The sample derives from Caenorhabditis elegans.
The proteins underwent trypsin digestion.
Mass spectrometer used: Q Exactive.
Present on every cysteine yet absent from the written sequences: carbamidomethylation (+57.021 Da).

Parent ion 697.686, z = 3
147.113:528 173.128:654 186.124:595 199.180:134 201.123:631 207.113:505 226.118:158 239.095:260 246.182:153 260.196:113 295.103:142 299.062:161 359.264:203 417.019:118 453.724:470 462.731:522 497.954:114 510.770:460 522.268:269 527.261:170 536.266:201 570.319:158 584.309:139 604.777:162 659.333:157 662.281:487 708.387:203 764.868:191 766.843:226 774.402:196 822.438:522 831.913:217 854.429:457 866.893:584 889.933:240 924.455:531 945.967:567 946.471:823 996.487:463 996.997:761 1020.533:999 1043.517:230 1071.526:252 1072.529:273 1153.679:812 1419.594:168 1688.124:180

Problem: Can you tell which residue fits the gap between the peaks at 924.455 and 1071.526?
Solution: The gap equals 147.071 and corresponds to phenylalanine (F), which has a residue mass of 147.068.

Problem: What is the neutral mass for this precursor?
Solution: That works out to 2090.036 Da: (m/z − 1.00728) × 3.

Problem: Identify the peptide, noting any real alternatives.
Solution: VTIDDRHSFPTNSFDIVK
Certainty: confident

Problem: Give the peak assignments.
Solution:
1020.533  y9
946.471  y16 2+ iso1
996.997  y17 2+ iso1
173.128  a2
201.123  b2
866.893  b15 2+
945.967  y16 2+
924.455  b8
147.113  y1
462.731  b8 2+
822.438  y7
662.281  int PTNSFD
453.724  b8-H2O 2+
996.487  y17 2+
510.770  y9 2+
1072.529  b9 iso1
1071.526  b9
831.913  y14 2+
359.264  y3
708.387  y6
536.266  b9 2+
774.402  y13 2+
527.261  b9-H2O 2+
246.182  y2
584.309  y10 2+

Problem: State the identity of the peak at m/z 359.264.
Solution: The peak at m/z 359.264 is y3: the last 3 residues (IVK), charge 1+.

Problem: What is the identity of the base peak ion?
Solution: The ion y9 accounts for m/z 1020.533: the last 9 residues (PTNSFDIVK), charge 1+.